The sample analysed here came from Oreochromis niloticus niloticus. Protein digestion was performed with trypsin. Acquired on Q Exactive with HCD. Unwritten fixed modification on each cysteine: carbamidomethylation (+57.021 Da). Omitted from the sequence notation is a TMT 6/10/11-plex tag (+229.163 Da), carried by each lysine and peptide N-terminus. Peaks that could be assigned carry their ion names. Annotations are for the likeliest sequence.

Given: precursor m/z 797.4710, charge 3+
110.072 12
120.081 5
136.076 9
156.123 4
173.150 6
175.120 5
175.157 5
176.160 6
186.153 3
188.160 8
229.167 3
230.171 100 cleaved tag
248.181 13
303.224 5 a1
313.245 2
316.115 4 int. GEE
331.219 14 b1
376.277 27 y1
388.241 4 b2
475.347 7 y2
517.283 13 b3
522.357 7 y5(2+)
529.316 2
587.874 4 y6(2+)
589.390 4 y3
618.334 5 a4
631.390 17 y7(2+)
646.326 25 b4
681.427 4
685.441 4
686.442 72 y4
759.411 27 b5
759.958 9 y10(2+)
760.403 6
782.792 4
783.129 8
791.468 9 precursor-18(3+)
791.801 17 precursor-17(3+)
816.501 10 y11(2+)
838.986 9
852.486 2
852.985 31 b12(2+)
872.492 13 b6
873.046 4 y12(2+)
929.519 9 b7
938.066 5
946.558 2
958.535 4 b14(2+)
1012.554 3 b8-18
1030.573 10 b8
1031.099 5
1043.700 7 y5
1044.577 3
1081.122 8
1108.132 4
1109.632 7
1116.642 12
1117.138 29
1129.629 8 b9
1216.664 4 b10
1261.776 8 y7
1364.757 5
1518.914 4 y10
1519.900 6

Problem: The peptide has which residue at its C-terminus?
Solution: Lysine, K.

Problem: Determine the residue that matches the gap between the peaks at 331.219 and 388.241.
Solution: For a gap of 57.022, the match is glycine (G), with residue mass 57.021.

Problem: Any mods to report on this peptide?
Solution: Negative.

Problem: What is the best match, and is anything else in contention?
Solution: TGEEIIGTVSMKPNVK (firm)